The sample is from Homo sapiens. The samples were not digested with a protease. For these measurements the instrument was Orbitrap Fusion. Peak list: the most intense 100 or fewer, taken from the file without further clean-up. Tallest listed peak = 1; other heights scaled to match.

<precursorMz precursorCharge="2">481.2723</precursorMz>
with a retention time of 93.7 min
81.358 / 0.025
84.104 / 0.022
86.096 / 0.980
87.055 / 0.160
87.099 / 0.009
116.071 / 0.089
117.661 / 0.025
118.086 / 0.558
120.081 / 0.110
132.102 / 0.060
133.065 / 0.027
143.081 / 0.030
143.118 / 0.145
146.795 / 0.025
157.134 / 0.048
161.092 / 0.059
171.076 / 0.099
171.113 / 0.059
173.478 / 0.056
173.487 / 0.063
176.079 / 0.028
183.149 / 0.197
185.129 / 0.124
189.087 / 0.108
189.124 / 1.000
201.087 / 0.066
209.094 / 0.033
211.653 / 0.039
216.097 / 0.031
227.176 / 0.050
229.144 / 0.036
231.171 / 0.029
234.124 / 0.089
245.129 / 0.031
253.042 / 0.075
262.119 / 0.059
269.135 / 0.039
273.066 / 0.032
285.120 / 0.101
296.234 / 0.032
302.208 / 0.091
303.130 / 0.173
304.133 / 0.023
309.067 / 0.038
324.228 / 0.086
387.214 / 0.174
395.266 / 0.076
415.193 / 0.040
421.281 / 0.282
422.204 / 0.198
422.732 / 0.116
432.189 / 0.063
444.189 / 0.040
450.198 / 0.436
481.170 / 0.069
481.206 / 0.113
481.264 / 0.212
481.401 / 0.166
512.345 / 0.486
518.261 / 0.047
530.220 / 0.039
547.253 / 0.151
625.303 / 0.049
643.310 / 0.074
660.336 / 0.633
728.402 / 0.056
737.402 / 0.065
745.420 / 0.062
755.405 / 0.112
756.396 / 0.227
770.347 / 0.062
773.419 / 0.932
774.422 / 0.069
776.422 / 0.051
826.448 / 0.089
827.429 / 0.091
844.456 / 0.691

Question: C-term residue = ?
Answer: Valine (V)

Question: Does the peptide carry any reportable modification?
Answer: No, nothing to report.

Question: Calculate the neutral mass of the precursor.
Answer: Mass (neutral) 960.530 Da, computed as (m/z − 1.00728) × 2.

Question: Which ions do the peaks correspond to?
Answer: y1 at 118.09; y2 at 189.12; y3 at 302.21; y5 at 512.35; b2 at 189.09; b3 at 303.13; b4 at 450.20; b5 at 547.25; b6 at 660.34; b7 at 773.42; b8 at 844.46; y2-H2O at 171.11; b2-H2O at 171.08; b3-H2O at 285.12; b4-H2O at 432.19; b5-NH3 at 530.22; b6-NH3 at 643.31; b7-H2O at 755.41; b7-NH3 at 756.40; b8-H2O at 826.45; b8-NH3 at 827.43; a2 at 161.09; a4 at 422.20; a7 at 745.42; int(IA-CO) at 157.13; int(IA) at 185.13; int(TN) at 216.10; int(II) at 227.18; int(NF-CO) at 234.12; int(FP) at 245.13; int(NF) at 262.12; int(PII) at 324.23; int(PIIA) at 395.27; L/I immonium at 86.10; N immonium at 87.06; F immonium at 120.08; L/I immonium M+1 at 87.10; b3 M+1 at 304.13; b7 M+1 at 774.42

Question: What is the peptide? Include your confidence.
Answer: STNFPIIAV
Estimated confidence: 99%

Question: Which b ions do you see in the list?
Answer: b2, b3, b4, b5, b6, b7 and b8.

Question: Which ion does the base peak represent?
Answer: The signal at m/z 189.124 corresponds to y2, namely the last 2 residues (AV), charge 1+.

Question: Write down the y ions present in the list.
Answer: y1, y2, y3 and y5.